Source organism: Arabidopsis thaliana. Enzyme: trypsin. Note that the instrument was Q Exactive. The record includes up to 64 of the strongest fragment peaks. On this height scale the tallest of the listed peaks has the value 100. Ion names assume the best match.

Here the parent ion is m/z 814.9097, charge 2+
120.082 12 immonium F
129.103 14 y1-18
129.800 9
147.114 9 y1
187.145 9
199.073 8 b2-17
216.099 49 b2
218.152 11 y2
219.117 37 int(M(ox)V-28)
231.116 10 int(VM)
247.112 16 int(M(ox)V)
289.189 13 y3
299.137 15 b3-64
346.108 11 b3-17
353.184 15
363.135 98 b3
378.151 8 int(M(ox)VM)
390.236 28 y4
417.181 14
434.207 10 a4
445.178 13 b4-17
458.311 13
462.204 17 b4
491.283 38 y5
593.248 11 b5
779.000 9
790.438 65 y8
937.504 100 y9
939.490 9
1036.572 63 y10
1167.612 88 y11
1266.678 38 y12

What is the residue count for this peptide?
15 amino acid residues.

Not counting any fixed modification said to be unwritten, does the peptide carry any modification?
Yes, the following: oxidation on M3.

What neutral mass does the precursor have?
Taking the proton mass 1.00728 off the m/z and then multiplying by 2 gives 1627.805 Da.

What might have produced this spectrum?
1. TNM(ox)VMVFGEITTAAK - 0.99

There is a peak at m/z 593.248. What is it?
m/z 593.248 represents b5, namely the first 5 residues (TNMVM), charge 1+.

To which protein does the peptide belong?
S-adenosylmethionine synthase 3 (METK3, Q9SJL8), residues 48 to 62.

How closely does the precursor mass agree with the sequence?
Using the theoretical m/z of 814.9048, one obtains an error of +6.1 ppm.